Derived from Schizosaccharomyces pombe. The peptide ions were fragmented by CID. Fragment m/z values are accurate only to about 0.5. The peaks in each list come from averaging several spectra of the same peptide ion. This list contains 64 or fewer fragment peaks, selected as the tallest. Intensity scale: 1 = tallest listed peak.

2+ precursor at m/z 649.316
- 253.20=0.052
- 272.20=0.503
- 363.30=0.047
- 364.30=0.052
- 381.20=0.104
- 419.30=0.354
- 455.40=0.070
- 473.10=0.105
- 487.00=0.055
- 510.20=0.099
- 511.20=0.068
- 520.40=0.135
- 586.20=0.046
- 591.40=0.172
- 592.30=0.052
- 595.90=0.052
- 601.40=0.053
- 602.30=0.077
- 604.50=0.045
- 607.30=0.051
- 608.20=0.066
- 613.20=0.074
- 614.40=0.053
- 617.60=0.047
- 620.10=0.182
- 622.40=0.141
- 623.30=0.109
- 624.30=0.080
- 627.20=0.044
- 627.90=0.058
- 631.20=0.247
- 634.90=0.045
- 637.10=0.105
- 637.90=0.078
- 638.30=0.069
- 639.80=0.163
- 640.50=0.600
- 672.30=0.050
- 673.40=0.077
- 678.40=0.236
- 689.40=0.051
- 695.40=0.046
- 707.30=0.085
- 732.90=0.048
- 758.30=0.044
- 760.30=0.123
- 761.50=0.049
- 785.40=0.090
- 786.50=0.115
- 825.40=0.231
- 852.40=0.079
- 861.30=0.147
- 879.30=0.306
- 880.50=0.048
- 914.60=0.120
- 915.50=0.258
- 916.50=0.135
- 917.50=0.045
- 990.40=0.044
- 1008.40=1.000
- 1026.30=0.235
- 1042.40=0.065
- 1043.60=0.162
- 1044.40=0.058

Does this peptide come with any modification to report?
Yes, cyclisation to pyroglutamate on Q1 and oxidation on M4.

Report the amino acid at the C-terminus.
The residue is arginine (R).

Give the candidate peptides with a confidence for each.
1) Q(pyro)TLM(ox)FSATFPR	confident

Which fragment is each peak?
272.20 (y2), 419.30 (y3), 473.10 (b4), 520.40 (y4), 591.40 (y5), 602.30 (b5-H2O), 620.10 (b5), 640.50 (prec-H2O^2+), 678.40 (y6), 689.40 (b6-H2O), 707.30 (b6), 760.30 (b7-H2O), 825.40 (y7), 861.30 (b8-H2O), 879.30 (b8), 1008.40 (b9-H2O), 1026.30 (b9)

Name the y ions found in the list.
y2, y3, y4, y5, y6 and y7.

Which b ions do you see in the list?
b4, b5, b6, b8 and b9.